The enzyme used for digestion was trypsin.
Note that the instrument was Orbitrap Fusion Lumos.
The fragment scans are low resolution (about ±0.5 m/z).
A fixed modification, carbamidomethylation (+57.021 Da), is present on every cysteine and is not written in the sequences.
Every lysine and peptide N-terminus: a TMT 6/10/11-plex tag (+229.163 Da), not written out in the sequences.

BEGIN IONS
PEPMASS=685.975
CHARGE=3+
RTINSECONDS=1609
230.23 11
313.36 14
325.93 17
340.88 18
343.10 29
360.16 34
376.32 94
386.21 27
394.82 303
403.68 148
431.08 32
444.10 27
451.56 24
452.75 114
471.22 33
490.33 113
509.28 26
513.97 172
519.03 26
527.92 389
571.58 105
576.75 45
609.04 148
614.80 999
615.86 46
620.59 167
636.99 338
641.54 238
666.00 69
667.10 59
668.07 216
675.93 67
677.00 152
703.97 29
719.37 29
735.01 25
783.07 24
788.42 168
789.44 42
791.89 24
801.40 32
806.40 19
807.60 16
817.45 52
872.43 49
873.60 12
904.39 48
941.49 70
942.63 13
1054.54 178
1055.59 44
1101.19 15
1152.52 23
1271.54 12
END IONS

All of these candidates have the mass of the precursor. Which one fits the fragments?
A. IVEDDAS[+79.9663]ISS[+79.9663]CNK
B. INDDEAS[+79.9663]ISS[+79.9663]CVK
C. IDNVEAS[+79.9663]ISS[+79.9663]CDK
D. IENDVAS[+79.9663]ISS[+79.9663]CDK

A fits best.

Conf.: secure, 98%
Peak annotations: y4-H3PO4^2 = 360.16, y1 = 376.32, y5-H3PO4^2 = 403.68, y5^2 = 452.75, b7-H3PO4^2 = 471.22, y2 = 490.33, y6^2 = 509.28, b8-H3PO4^2 = 527.92, b9-H3PO4^2 or b3 = 571.58, b8^2 = 576.75, b9^2 = 620.59, y9-H3PO4^2 = 636.99, y9-H2O^2 = 677.00, b10^2 = 703.97, y4-H3PO4 = 719.37, b12-H3PO4^2 = 791.89, b5 = 801.40, y5-H3PO4 = 806.40, y4 = 817.45, b6 = 872.43, b6 13C = 873.60, y5 = 904.39, b7-H3PO4 = 941.49, b7-H3PO4 13C = 942.63, b8-H3PO4 = 1054.54, b8-H3PO4 13C = 1055.59, b8 = 1152.52